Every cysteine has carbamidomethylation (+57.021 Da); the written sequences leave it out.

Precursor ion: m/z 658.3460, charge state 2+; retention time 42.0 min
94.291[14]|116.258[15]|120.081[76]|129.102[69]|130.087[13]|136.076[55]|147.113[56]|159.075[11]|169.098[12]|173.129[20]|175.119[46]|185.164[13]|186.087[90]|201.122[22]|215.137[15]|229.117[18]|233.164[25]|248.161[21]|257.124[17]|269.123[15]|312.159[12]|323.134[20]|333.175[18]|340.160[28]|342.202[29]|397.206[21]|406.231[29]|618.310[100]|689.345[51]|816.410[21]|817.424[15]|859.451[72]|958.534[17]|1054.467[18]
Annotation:
147.113: y1
248.161: y2
406.231: y4
618.310: y6
689.345: y7
859.451: y9
186.087: b2
257.124: b3
129.102: y1-H2O
130.087: y1-NH3
340.160: b4-H2O
159.075: int. GT
169.098: int. AP
173.129: int. TV-CO
201.122: int. TV
397.206: int. LAPD
Suggested sequence: ANATVGLAPDGTTK (99%)
Calculated monoisotopic mass: 1314.6779 Da
Precursor error: -0.4 ppm
Explained intensity: 59%
Cleavages seen: 8 of 13
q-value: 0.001
Precursor neutral mass: 1314.677 Da
Order not shown by the fragments: A1-N2, T4-V5, G6-L7, P9-D10, G11-T12

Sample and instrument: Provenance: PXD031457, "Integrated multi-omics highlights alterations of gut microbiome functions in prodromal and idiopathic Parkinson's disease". Sample conditions: organism: human gut metagenome; material: feces. Digestion protease: trypsin. The mass spectrometer was Q Exactive HF.